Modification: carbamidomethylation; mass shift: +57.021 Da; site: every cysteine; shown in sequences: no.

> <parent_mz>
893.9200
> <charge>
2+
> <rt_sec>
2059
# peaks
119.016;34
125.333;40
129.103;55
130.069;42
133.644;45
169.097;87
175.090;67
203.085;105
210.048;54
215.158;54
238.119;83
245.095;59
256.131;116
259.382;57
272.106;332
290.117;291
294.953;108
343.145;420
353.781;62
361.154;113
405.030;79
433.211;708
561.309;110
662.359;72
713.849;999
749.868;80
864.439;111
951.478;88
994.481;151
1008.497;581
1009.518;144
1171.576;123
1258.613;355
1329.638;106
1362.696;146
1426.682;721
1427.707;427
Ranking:
  MASAPASYGSTTTKPM[Oxidation]GL (confidence 99%)
Molecular formula: C75H123N19O27S2; Monoisotopic mass: 1785.8277 Da; Mass error: -1.3 ppm; Intensity explained: 80%; Protein match: Sec1 family domain-containing protein 1 (SCFD1, Q8WVM8); Position in protein: 502-519; Protein's organism: Homo sapiens
Annotated peaks: 433.211 y(4), 561.309 y(5), 662.359 y(6), 864.439 y(8), 951.478 y(9), 1008.497 y(10), 1171.576 y(11), 1258.613 y(12), 1329.638 y(13), 1426.682 y(14), 713.849 y(14)^2, 203.085 b(2), 290.117 b(3), 361.154 b(4), 1362.696 y(14)-64, 272.106 b(3)-18, 343.145 b(4)-18, 175.090 a(2), 169.097 internal-AP, 238.119 internal-SAP-18, 245.095 internal-PM[Oxidation], 256.131 internal-SAP

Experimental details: The sample is from Homo sapiens. Fragmentation used: HCD.